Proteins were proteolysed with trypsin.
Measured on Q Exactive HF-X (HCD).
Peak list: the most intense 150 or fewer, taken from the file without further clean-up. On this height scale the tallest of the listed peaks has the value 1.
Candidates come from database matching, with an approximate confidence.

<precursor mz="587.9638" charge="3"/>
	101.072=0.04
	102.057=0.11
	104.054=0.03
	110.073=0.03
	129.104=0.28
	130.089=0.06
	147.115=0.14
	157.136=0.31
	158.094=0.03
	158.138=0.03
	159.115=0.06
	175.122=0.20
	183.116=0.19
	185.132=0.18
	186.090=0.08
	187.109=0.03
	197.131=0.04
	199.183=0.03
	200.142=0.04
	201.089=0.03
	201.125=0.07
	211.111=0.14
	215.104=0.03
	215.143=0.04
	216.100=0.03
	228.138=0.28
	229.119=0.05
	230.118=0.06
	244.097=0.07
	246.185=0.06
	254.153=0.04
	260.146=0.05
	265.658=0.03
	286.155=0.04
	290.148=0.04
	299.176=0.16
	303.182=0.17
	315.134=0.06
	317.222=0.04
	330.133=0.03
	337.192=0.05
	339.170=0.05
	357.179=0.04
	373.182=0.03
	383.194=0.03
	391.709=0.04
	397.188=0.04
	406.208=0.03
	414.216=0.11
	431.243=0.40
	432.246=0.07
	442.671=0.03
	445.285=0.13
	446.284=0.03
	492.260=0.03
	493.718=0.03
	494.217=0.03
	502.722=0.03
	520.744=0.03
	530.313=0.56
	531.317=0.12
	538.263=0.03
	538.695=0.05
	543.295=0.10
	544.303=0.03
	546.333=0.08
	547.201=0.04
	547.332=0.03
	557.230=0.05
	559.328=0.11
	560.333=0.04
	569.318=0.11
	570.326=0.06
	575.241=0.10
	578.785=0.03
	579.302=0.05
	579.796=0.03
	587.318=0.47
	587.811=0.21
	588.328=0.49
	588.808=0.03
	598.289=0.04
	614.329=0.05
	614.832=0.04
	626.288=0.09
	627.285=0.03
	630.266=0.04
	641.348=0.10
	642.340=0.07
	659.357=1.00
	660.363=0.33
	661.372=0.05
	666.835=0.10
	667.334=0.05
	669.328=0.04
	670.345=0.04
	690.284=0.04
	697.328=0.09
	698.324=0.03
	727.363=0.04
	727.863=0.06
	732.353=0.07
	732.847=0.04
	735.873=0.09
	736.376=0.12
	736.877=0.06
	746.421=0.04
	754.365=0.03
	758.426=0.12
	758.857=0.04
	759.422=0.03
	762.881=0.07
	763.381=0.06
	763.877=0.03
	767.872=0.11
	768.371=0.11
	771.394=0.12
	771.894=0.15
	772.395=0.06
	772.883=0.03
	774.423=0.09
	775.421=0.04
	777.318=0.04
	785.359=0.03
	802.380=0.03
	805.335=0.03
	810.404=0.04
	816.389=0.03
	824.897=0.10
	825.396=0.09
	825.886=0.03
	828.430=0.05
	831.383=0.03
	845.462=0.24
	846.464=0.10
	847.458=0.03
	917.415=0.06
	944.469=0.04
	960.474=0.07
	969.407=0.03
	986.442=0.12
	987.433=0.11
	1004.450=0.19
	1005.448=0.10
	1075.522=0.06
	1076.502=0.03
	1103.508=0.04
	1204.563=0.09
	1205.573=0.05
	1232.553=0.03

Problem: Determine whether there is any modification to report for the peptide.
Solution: No modification to report.

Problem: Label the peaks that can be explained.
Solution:
* 101.072 = imm(Q)
* 102.057 = imm(E)
* 104.054 = imm(M)
* 158.094 = y(1)-NH3
* 159.115 = int(SV-CO)
* 175.122 = y(1)
* 186.090 = int(NA)
* 187.109 = int(SV)
* 200.142 = a(2)
* 211.111 = b(2)-NH3
* 228.138 = b(2)
* 260.146 = int(MK)
* 265.658 = y(4)^2
* 286.155 = y(2)-NH3
* 299.176 = b(3)
* 303.182 = y(2)
* 414.216 = y(3)-NH3
* 431.243 = y(3)
* 432.246 = y(3) iso1
* 493.718 = b(9)-H2O^2
* 494.217 = b(9)-NH3^2
* 530.313 = y(4)
* 531.317 = y(4) iso1
* 538.263 = y(9)^2
* 641.348 = y(5)-H2O
* 659.357 = y(5)
* 660.363 = y(5) iso1
* 661.372 = y(5) iso2
* 666.835 = y(11)^2
* 667.334 = y(11)^2 iso1
* 732.353 = y(12)^2
* 758.426 = y(6)
* 767.872 = y(13)^2
* 768.371 = y(13)^2 iso1
* 785.359 = b(7)-NH3
* 802.380 = b(7)
* 816.389 = y(14)-NH3^2
* 824.897 = y(14)^2
* 825.396 = y(14)^2 iso1
* 828.430 = y(7)-NH3
* 845.462 = y(7)
* 846.464 = y(7) iso1
* 917.415 = b(8)
* 986.442 = b(9)-H2O
* 1004.450 = b(9)
* 1005.448 = b(9) iso1
* 1075.522 = y(9)
* 1103.508 = b(10)
* 1204.563 = y(10)
* 1205.573 = y(10) iso1
* 1232.553 = b(11)

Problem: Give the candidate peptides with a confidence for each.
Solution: LNAMKEDDSVEVQQR [very high, 99%]

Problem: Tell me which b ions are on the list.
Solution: b2, b3, b7, b8, b9, b10 and b11.

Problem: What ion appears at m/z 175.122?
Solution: m/z 175.122 is labelled y(1), which refers to the last residue (R), charge 1+.

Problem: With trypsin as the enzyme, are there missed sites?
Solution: 1 missed: after K5.